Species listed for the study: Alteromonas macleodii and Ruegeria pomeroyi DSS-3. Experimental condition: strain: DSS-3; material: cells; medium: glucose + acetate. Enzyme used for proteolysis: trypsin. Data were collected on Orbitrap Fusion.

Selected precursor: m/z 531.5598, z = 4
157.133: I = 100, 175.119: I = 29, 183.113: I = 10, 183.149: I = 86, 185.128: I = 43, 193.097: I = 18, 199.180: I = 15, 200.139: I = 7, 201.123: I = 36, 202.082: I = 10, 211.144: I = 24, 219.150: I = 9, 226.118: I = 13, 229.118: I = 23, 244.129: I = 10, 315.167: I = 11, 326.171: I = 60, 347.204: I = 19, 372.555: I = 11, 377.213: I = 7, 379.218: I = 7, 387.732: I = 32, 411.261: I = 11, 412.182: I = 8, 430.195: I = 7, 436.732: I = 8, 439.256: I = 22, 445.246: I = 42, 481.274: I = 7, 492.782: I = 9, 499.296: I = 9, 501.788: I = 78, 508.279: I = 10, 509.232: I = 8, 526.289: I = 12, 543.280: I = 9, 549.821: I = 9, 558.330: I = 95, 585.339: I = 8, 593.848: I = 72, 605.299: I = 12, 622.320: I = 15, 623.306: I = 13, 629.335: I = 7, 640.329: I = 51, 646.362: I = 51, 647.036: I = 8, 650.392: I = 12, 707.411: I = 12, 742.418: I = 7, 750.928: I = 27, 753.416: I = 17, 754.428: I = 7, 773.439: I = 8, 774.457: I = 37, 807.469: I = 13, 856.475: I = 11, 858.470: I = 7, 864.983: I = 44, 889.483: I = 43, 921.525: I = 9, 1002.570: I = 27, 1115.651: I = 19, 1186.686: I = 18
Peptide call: ALPIDLSNLALLDKNGKATR (prob. 99%)
Chemical formula: C93H163N27O29 | Precursor mass error: -0.4 ppm | Explained intensity: 86% | Bonds covered: 15 of 19 | Source protein: Large ribosomal subunit protein uL24 (rplX, Q5LW47) | Position in protein: 61-80 | Organism: Ruegeria pomeroyi | Precursor neutral mass: 2122.210 Da
Interpreted peaks: 157.13 = a2, 175.12 = y1, 183.11 = int(LS-18), 183.15 = int(LP-28), 185.13 = b2, 200.14 = int(KA), 201.12 = int(LS), 202.08 = int(SN), 211.14 = int(LP), 229.12 = int(ID), 244.13 = int(DK), 315.17 = int(LSN), 326.17 = int(PID), 347.20 = y3, 372.56 = y10^3, 379.22 = y7-17^2, 387.73 = y7^2, 430.20 = int(DLSN), 436.73 = y8-17^2, 439.26 = int(LPID), 445.25 = y8^2, 492.78 = y9-18^2, 501.79 = y9^2, 526.29 = int(PIDLS), 549.82 = y10-17^2, 558.33 = y10^2, 585.34 = y11-17^2, 593.85 = y11^2, 629.34 = y6-17, 640.33 = int(PIDLSN), 646.36 = y6, 647.04 = y18^3, 650.39 = y12^2, 707.41 = y13^2, 742.42 = y14-17^2, 750.93 = y14^2, 774.46 = y7, 807.47 = y15^2, 856.48 = y16-17^2, 864.98 = y16^2, 889.48 = y8, 921.53 = y17^2, 1002.57 = y9, 1115.65 = y10, 1186.69 = y11